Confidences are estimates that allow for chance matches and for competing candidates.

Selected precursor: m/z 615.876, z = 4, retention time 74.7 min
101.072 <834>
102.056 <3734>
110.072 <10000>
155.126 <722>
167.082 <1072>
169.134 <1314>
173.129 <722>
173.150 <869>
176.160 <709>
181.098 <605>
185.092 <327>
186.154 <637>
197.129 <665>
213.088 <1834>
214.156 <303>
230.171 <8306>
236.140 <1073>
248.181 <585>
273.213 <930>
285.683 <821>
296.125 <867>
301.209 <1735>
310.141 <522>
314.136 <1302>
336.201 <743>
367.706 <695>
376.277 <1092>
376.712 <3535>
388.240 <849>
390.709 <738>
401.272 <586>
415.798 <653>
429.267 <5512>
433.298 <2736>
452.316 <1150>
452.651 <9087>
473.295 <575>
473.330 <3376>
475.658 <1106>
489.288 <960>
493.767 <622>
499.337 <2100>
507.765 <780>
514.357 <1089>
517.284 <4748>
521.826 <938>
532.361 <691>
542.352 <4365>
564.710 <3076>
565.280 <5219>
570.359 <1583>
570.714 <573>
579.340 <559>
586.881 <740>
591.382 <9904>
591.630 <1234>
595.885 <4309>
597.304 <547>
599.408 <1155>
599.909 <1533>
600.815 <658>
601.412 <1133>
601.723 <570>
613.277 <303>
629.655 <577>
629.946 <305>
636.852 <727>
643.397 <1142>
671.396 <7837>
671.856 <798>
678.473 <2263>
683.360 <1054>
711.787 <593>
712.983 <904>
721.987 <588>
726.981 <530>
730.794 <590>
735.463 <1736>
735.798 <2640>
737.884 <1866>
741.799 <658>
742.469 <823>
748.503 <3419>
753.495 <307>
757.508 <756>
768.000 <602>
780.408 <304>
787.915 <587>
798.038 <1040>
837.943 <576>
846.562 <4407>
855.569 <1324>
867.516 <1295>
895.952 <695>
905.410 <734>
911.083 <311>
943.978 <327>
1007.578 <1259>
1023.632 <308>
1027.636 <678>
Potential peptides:
1. (+229.16)-AQLEPVAS(+79.97)PAK(+229.16)K(+229.16)PK(+229.16): 99%
Formula: C98[13C]16H195N22[15N]4O30P; Monoisotopic mass: 2459.4688 Da; From protein: Plectin (Plec, Q9QXS1); Residues whose order the peaks leave open: P5-V6, A7-S8, A10-K11
Ions assigned:
immonium Q	101.072
immonium E	102.056
tag ion	230.171
a1	273.213
b1	301.209
y1	376.277
a2	401.272
y3++	415.798
b2	429.267
y6+++	452.651
y2	473.330
a3	514.357
b3	542.352
precursor-H3PO4++++	591.382
precursor-H3PO4++++ isotope	591.630
y5++	629.946
a4	643.397
b4	671.396
y6++	678.473
y7-H3PO4++	712.983
y8-H3PO4++	748.503
y9-H3PO4++	798.038
y10-H3PO4++	846.562
b6	867.516
y11-H3PO4++	911.083
b8-H3PO4	1007.578

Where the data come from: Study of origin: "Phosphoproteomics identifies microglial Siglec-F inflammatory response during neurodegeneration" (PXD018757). Organism: Mus musculus. Sample conditions: method: TMT labelled, phosphopeptide enrichment, LC-MS/MS. Digestion was done with trypsin. Peptides were fragmented with HCD.